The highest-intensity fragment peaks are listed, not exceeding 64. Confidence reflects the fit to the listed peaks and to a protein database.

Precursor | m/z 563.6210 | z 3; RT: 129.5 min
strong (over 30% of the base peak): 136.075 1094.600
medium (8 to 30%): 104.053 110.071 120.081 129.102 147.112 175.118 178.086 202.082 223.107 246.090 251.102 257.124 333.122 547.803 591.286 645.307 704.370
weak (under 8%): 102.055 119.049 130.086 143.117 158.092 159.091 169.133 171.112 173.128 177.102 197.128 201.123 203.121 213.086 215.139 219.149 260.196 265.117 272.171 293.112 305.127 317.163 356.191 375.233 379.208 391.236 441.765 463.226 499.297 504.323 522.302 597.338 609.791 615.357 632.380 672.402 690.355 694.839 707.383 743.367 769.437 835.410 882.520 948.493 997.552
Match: YSGGMVPDLHQIMLK - 0.99
Modifications: none
Calculated monoisotopic mass: 1687.8426 Da
Error: -0.8 ppm
Matched intensity: 66%
Bonds covered: 11 of 14
Measured neutral mass: 1687.841 Da
Stretches of unproven order: Y1-S2, G3-M5
Ions assigned:
- y1+, 147.112
- y2+, 260.196
- y3+, 391.236
- y4+, 504.323
- y5+, 632.380
- y6+, 769.437
- y7+, 882.520
- y7++, 441.765
- y8+, 997.552
- y9+, 1094.600
- y9++, 547.803
- y10++, 597.338
- b2+, 251.102
- y1-H2O+, 129.102
- y1-NH3+, 130.086
- y5-NH3+, 615.357
- a2+, 223.107
- internal VP-CO, 169.133
- internal VP, 197.128
- internal SGG, 202.082
- internal PD, 213.086
- internal GGM, 246.090
- internal SGGM, 333.122
- internal LHQ, 379.208
- internal PDLH, 463.226
- internal PDLHQ, 591.286
- internal PDLHQI, 704.370
- imm M, 104.053
- imm H, 110.071
- imm Y, 136.075

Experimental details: Sample conditions: organism: microbial mat metagenome (Epsilon- and Gammaproteobacteria); material: filamentous microbial biofilm; setting: shallow-water marine gas vent, about 3 m depth; extract: total protein, Laemmli buffer and urea, in-gel trypsin digest; method: label-free nanoLC-MS/MS, C18, Q Exactive HF, data-dependent acquisition. Peptides were generated by digestion with trypsin.